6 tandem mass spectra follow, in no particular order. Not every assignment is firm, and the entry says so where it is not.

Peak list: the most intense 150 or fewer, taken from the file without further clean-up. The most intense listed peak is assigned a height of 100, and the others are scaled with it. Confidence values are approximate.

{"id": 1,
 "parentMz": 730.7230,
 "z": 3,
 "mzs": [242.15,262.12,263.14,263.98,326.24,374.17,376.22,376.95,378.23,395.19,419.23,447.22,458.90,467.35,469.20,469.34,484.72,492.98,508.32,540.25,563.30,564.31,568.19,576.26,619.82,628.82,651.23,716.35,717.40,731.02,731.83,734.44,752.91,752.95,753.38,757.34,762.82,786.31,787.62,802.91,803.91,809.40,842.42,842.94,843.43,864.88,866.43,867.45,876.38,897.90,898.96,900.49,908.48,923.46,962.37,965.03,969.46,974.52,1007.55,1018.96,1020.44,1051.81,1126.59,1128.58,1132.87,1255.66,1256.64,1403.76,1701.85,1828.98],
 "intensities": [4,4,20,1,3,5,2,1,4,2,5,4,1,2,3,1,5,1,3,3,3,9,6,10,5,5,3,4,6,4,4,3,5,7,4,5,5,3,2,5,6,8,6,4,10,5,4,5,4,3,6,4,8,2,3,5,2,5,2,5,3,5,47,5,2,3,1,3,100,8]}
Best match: YVIIPTTFEPGHTGEFLLR
Confidence in the match: probable, 90%
Also possible: none close
Mods: none
Calculated monoisotopic mass: 2189.1521 Da
Precursor error: -2.2 ppm
Ion assignments: 1701.85 [y15] | 1126.59 [y10] | 263.14 [b2] | 576.26 [internal-PTTFE] | 717.40 [y6-NH3] | 898.96 [y16-H2O(2+)] | 842.42 [y15-H2O(2+)] | 802.91 [y14(2+)] | 447.22 [internal-PTTF] | 326.24 [internal-VII] | 376.22 [b3]

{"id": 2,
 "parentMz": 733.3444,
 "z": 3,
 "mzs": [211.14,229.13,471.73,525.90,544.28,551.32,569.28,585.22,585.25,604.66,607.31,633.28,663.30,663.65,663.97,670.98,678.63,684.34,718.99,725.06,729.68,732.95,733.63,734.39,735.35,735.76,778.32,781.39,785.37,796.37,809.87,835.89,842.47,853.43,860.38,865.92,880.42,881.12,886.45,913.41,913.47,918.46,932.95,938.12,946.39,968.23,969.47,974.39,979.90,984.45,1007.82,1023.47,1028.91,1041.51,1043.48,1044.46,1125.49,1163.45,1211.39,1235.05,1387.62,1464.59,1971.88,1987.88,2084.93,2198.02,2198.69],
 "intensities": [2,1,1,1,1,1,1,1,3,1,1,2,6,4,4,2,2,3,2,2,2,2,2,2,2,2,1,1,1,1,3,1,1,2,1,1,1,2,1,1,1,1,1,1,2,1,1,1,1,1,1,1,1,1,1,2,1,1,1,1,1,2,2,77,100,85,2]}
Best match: LPPC(+57.02)LTRPTSTQC(+57.02)TSYC(+57.02)R
Confidence in the match: possible, 60%
Also possible: none close
Ion assignments: 2084.93 [y17] | 2198.02 [prec] | 1987.88 [y16] | 663.30 [y16(3+)] | 585.25 [y4] | 211.14 [b2] | 865.92 [y14(2+)] | 569.28 [internal-PPC(+57.02)LT] | 974.39 [y7]

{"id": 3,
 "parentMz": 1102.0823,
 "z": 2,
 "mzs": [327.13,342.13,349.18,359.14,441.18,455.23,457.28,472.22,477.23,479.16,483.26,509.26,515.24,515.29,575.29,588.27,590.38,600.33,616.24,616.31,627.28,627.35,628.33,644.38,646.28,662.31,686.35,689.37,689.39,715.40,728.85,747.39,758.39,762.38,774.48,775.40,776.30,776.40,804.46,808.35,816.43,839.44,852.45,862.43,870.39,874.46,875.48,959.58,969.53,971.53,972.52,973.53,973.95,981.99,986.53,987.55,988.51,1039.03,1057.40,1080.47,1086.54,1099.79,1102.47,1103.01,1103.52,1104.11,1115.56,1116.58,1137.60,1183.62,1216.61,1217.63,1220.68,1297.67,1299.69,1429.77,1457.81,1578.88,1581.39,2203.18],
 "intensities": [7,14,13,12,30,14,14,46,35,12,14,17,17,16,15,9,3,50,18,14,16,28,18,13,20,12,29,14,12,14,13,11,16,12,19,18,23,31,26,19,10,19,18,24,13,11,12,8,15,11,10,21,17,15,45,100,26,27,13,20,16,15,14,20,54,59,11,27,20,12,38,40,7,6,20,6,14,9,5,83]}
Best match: LLGQDTFLVTEPEAGGLLSSR
Confidence in the match: probable, 90%
Also possible: none close
Mods: none
Calculated monoisotopic mass: 2202.1532 Da
Precursor error: -1.4 ppm
Ion assignments: 987.55 [b9] | 600.33 [a6] | 986.53 [y10] | 1217.63 [b11] | 1216.61 [y12] | 477.23 [internal-DTFL] | 775.40 [b7] | 628.33 [b6] | 509.26 [b5-H2O] | 969.53 [b9-H2O] | 349.18 [y3] | 689.39 [y7] | 1115.56 [y11] | 1297.67 [b12-NH3]

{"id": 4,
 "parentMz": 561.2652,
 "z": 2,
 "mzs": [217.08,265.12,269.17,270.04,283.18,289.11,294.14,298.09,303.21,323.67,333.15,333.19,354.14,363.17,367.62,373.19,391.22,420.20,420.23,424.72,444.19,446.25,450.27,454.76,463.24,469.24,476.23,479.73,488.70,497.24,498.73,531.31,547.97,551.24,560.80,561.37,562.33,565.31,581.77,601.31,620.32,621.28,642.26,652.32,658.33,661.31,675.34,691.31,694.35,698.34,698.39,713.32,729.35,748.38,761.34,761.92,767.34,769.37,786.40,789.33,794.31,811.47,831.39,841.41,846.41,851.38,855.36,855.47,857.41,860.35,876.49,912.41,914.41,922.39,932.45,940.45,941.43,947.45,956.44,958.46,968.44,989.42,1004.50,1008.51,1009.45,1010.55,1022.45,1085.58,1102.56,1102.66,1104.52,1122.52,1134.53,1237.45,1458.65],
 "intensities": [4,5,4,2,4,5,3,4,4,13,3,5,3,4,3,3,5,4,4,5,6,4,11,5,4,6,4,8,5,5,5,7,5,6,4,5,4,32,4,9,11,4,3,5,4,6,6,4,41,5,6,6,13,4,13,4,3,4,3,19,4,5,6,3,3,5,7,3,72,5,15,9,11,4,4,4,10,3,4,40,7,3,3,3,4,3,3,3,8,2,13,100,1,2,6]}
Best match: YTYEDFKR
Confidence in the match: confident, 99%
Also possible: none close
Mods: none
Calculated monoisotopic mass: 1120.5189 Da
Precursor error: -2.7 ppm
Ion assignments: 857.41 [y6] | 694.35 [y5] | 958.46 [y7] | 565.31 [y4] | 450.27 [y3] | 941.43 [y7-NH3] | 479.73 [y7(2+)] | 265.12 [b2] | 303.21 [y2] | 940.45 [y7-H2O] | 420.20 [y6-H2O(2+)]

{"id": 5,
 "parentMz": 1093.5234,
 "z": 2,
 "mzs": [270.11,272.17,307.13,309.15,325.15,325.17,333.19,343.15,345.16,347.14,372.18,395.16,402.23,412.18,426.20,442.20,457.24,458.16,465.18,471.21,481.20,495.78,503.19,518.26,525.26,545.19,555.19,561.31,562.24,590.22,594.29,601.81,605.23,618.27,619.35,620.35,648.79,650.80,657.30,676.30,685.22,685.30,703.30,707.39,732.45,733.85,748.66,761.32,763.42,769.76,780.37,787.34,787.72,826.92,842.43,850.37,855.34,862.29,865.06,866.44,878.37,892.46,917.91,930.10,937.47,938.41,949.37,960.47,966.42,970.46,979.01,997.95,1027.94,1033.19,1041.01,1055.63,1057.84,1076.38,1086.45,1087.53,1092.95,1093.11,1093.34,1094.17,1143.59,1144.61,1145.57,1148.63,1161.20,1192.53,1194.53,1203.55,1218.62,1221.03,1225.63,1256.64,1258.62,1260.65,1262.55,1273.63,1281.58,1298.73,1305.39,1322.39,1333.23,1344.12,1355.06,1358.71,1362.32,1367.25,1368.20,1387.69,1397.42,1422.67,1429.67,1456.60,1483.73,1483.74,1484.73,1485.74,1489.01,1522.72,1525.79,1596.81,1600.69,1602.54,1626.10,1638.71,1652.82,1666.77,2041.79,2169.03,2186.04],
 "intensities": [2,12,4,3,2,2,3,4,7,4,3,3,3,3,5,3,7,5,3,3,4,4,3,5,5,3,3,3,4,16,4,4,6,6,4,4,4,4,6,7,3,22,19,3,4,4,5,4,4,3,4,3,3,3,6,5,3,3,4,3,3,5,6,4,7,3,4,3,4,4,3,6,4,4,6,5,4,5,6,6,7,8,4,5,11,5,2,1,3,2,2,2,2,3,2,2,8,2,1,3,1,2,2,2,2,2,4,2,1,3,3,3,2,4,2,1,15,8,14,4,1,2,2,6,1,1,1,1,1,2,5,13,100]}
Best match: QDVC(+57.02)SLPQDPGPC(+57.02)LAYLPR
Confidence in the match: confident, 98%
Also possible: none close
Mods: carbamidomethylation on C4 and carbamidomethylation on C13
Calculated monoisotopic mass: 2185.0296 Da
Precursor error: +1.2 ppm
Ion assignments: 685.30 [b6-H2O] | 703.30 [b6] | 590.22 [b5] | 1483.73 [y13] | 1484.73 [y13 13C] | 272.17 [y2] | 1143.59 [y10] | 1258.62 [y11] | 1596.81 [y14] | 842.43 [y15(2+)] | 892.46 [y7] | 733.85 [y13-NH3(2+)] | 619.35 [y5] | 732.45 [y6] | 347.14 [internal-VC(+57.02)S] | 1485.74 [y13 13C2] | 343.15 [b3] | 503.19 [b4] | 325.15 [b3-H2O] | 270.11 [internal-DPG] | 1638.71 [b15]

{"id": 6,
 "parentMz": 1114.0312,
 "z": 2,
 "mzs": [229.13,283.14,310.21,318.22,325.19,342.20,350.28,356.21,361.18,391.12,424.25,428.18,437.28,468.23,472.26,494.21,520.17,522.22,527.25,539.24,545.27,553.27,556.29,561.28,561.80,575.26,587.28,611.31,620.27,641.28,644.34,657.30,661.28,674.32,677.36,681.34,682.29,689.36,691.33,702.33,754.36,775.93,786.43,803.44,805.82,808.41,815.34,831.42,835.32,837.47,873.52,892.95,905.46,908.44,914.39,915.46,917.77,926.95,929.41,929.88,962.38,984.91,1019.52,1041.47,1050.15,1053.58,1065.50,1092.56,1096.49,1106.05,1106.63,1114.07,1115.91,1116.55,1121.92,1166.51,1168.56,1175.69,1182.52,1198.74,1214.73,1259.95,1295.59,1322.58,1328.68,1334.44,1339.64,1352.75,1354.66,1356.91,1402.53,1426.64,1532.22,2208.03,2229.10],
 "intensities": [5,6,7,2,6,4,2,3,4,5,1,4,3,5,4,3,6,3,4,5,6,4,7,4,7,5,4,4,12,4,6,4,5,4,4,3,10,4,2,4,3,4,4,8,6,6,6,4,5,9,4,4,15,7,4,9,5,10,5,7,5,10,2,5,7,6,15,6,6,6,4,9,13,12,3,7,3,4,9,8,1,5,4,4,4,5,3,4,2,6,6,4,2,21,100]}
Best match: EVFLSNLEETC(+57.02)PMSC(+57.02)ILGK
Confidence in the match: probable, 90%
Also possible: none close
Mods: carbamidomethylation on C11 and carbamidomethylation on C15
Calculated monoisotopic mass: 2226.0371 Da
Precursor error: +4.8 ppm
Ion assignments: 1065.50 [y9] | 905.46 [y8] | 915.46 [b8-NH3] | 803.44 [b7] | 808.41 [y7] | 575.26 [y10-NH3(2+)] | 677.36 [y6] | 1295.59 [y11] | 1322.58 [b11]

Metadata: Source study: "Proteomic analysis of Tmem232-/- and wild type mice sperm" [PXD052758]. The sample material stems from Mus musculus. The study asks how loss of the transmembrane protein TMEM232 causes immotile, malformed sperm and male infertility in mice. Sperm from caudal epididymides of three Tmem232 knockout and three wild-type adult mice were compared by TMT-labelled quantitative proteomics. The protein sample was treated with trypsin for digestion. Acquisition instrument: timsTOF Pro. Multiply charged fragments may be listed at their singly charged m/z, since the data were charge-deconvoluted.